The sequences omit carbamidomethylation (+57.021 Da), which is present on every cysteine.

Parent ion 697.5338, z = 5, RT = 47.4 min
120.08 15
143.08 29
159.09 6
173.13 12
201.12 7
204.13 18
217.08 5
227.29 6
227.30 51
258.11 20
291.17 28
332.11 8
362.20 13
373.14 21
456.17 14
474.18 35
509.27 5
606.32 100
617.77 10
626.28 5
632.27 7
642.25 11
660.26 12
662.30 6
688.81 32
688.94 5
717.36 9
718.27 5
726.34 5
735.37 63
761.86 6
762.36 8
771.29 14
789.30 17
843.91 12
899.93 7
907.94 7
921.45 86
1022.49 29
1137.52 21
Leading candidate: SLFPGHPHSAYEQAFQGDESVRIDAM[+15.9949]DVHVK (confidence 40%)
Marked peaks:
120.08 15 immonium F
143.08 29 n/a
159.09 6 n/a
173.13 12 a2
201.12 7 b2
204.13 18 n/a
217.08 5 n/a
227.29 6 n/a
227.30 51 n/a
258.11 20 n/a
291.17 28 n/a
332.11 8 n/a
362.20 13 n/a
373.14 21 n/a
456.17 14 n/a
474.18 35 n/a
509.27 5 n/a
606.32 100 n/a
617.77 10 n/a
626.28 5 n/a
632.27 7 n/a
642.25 11 n/a
660.26 12 n/a
662.30 6 n/a
688.81 32 n/a
688.94 5 n/a
717.36 9 n/a
718.27 5 n/a
726.34 5 b13^2+
735.37 63 n/a
761.86 6 b14^2+
762.36 8 b14^2+ isotope
771.29 14 n/a
789.30 17 n/a
843.91 12 y15^2+
899.93 7 n/a
907.94 7 y16^2+
921.45 86 n/a
1022.49 29 n/a
1137.52 21 n/a

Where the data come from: In terms of species, the sample is from Homo sapiens. Carotid endarterectomy specimens from symptomatic and asymptomatic patients were dissected into the maximally diseased plaque zone and adjacent marginal zones. Extracellular vesicles were isolated from each region and profiled by label-free proteomics alongside a subset of intact tissues. The aim is to see how the plaque vesicle proteome differs by symptom status and tissue region. Enzyme: trypsin. MS2 spectra: HCD, acquired on Orbitrap Exploris 480.